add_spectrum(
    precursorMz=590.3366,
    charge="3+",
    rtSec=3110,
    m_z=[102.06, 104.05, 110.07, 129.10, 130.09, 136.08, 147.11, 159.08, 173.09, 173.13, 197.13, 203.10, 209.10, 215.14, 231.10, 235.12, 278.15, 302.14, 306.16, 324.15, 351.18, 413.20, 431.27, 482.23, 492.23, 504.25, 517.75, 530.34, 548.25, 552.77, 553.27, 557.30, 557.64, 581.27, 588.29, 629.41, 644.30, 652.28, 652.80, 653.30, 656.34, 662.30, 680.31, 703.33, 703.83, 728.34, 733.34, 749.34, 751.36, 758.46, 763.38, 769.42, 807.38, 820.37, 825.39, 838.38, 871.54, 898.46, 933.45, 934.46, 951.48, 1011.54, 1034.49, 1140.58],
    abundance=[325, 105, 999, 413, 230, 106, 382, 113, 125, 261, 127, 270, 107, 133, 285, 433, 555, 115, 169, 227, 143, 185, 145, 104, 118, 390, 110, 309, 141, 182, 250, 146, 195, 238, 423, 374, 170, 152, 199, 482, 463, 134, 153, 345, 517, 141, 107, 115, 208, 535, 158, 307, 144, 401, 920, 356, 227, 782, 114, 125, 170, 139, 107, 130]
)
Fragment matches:
b7+ 898.46
y6+ 758.46
b5+ 656.34
y1-H2O+ 129.10
y1+ 147.11
y5+ 629.41
Imm-E 102.06
y4+ 530.34
b6+ 769.42
y1-NH3+ 130.09
y7+ 871.54
y3+ 431.27
b8+ 1011.54
b9+ 1140.58
Proposed sequence: IRQEEIEIEVVQRK
Probability correct: 0.99
Formula: C76H133N23O25
Theoretical neutral mass: 1767.9843 Da
Precursor error: +2.1 ppm
Share of listed intensity explained: 28%
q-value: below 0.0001
From protein: Flotillin-2 (Flot2, Q60634)
Residues: 252-265
Taxon: Mus musculus
Measured neutral mass: 1767.988 Da
Residues the ladder does not order: I1-E5, Q12-R13
Likely interfering peptide: APHWTSASLTEAAAHPHSPEMK (4+, m/z 589.79): y2+ 278.15, b3+ 306.16, b4+ 492.23, y4+ 504.25, y6+ 728.34, b7+ 751.36, y7+ 825.39, b8+ 838.38

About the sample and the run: Species sampled: Mus musculus. Conditions of this sample: strain: C57BL/10J; extract: SDS lysate, MED FASP LysC and trypsin digest. The proteins were cleaved with trypsin. Mass spectrometer Q Exactive HF, fragmentation HCD.